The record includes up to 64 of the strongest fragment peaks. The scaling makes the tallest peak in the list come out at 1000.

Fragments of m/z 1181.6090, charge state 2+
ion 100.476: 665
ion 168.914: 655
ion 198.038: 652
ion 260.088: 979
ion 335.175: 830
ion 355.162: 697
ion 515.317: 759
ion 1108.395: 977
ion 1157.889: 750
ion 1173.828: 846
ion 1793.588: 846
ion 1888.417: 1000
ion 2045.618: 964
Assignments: 335.18 = y3 +GMK | 260.09 = b3 +DGS | 355.16 = b4-18
Sequence: DGSLLLTSATWSQPLSALWGMK
Certainty: 60%
Measured neutral mass: 2361.203 Da

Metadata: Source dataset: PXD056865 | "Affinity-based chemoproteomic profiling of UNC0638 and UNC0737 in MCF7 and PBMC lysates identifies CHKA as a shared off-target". Organism: Homo sapiens. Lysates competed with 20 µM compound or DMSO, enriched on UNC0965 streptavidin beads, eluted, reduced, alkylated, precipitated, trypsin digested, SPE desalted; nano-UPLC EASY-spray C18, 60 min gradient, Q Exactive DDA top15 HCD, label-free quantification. Sample conditions: strain: MCF7; material: whole cell lysate; extract: affinity pull-down on immobilised UNC0965 (biotinylated UNC0638). Protease: trypsin. The instrument used was Q Exactive. Processing: isotope clusters collapsed and converted to charge 1; other peaks left as measured.